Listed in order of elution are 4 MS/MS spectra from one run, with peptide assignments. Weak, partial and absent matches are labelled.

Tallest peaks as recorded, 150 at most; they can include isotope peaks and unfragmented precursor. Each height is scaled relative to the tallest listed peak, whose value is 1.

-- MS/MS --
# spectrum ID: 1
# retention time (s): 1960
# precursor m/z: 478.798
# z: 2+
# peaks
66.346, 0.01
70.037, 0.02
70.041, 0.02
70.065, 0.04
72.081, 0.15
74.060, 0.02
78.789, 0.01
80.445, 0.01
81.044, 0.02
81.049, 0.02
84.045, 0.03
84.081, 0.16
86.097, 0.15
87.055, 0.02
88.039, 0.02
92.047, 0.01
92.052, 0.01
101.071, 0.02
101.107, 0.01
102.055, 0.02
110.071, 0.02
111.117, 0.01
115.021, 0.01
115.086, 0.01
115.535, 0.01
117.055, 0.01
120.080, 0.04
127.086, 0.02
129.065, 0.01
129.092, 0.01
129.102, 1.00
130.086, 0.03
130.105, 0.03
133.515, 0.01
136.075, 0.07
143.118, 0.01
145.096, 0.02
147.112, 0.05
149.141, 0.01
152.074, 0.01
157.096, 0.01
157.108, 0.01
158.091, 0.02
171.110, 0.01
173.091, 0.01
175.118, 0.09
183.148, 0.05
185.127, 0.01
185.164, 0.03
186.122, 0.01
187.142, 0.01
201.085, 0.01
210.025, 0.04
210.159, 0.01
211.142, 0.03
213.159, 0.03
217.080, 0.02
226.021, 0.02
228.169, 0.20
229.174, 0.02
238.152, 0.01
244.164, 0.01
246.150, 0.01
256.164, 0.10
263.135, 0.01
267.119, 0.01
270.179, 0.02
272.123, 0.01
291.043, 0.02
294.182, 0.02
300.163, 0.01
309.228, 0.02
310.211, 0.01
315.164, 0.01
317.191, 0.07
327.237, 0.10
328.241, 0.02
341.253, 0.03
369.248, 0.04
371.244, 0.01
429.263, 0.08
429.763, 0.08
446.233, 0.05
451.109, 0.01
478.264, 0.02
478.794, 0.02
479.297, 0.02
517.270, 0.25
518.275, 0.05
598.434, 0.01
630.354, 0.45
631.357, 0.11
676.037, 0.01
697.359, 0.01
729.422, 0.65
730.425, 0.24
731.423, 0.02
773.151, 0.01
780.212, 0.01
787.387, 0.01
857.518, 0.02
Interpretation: no peptide assigned

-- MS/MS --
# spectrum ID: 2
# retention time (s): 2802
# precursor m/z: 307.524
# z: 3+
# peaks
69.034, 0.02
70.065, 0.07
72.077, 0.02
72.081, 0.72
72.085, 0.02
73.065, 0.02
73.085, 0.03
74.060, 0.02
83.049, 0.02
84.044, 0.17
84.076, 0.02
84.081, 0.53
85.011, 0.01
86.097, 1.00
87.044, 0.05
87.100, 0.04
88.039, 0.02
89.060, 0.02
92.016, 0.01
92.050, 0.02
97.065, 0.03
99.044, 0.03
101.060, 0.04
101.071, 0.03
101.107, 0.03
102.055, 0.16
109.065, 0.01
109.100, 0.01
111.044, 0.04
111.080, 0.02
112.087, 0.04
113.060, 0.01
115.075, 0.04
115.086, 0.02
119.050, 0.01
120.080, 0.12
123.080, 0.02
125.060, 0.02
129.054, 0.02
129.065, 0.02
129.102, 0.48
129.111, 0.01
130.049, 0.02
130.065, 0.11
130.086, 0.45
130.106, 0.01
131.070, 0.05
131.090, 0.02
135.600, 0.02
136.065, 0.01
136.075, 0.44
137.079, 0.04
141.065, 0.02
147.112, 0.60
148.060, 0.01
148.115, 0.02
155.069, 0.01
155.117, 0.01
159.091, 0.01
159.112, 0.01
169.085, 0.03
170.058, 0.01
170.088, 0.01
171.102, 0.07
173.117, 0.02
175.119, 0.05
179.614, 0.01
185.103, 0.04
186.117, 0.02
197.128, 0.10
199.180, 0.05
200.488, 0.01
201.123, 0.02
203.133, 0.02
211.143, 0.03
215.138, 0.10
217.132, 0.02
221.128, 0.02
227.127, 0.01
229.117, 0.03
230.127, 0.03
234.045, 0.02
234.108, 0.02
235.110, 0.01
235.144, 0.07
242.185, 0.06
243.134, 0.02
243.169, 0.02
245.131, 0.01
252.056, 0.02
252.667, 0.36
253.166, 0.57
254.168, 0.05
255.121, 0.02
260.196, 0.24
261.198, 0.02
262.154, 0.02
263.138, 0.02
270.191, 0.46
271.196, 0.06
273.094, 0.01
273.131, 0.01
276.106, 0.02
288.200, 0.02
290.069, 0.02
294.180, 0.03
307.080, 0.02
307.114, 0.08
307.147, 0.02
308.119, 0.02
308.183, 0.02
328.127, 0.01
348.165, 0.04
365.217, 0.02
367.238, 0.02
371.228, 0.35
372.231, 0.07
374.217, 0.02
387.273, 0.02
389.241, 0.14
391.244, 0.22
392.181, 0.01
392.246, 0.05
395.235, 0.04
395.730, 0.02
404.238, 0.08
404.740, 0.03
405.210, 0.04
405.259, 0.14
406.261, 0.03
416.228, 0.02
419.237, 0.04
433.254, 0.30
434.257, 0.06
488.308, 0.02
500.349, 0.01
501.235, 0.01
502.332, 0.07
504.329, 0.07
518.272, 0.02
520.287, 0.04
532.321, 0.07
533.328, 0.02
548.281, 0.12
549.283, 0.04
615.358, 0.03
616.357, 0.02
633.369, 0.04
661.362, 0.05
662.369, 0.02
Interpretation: none found

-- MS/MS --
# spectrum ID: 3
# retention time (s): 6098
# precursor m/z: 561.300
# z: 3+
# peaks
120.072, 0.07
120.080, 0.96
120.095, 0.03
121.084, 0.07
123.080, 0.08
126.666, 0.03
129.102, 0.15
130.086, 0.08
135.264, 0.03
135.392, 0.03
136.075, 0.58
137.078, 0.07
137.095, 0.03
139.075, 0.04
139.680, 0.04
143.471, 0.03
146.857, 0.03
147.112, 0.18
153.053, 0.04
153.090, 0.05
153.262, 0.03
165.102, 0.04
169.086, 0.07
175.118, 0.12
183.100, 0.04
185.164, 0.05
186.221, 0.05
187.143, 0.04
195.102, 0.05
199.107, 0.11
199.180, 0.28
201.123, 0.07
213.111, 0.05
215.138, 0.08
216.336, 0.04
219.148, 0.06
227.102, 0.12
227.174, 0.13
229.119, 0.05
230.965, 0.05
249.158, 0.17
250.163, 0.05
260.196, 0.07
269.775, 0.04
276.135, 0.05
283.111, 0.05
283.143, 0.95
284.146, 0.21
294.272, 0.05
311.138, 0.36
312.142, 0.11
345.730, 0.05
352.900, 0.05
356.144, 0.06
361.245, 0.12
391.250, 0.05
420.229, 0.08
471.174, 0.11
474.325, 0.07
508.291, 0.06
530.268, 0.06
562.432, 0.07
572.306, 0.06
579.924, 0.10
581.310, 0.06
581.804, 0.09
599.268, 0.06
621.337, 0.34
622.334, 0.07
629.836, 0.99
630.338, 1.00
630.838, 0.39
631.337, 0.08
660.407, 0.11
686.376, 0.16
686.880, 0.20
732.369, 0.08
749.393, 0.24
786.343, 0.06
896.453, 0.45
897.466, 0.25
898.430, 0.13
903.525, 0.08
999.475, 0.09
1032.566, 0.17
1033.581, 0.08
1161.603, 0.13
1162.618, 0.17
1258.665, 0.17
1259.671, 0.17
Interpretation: unidentified

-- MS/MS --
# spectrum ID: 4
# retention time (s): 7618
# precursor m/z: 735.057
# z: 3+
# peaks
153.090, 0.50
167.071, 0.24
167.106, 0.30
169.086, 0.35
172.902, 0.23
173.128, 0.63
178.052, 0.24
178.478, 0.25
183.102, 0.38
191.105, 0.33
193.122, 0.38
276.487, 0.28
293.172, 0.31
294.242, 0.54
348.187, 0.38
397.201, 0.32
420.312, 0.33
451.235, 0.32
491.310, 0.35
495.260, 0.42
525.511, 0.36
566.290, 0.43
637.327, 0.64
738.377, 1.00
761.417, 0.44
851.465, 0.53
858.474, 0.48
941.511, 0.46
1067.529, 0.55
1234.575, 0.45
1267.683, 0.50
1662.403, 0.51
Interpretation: TVGAAM(ox)VLVLYSEITAAFGSGK selected as M+2
Conf.: fairly confident, 90%
Matched peaks:
ion	m/z
y4	348.19
y5 +F	495.26
y6 +A	566.29
y7 +A	637.33
y8 +T	738.38
y9 +I	851.47
y11 +SE	1067.53
b9	858.47
a2	173.13

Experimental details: Metaproteomics of free-living bacterioplankton (0.2–3 µm) during a North Sea spring phytoplankton bloom, sampled at 7 am and 9 pm on three consecutive days to resolve semi-diurnal changes, plus single morning samples six days before and four days after to capture longer-term changes. Each filter was analysed in replicate by gel fractionation LC-MS/MS. The sample: organism: bacterioplankton community (unclassified bacteria); material: seawater, 0.2-3 µm filter fraction (free-living bacteria); setting: coastal North Sea, 1 m depth, spring phytoplankton bloom; time: sampling day 7; time of day: 9 pm (late); fraction: gel slice 19. Cleaved with trypsin. Run on Q Exactive, fragmented with HCD.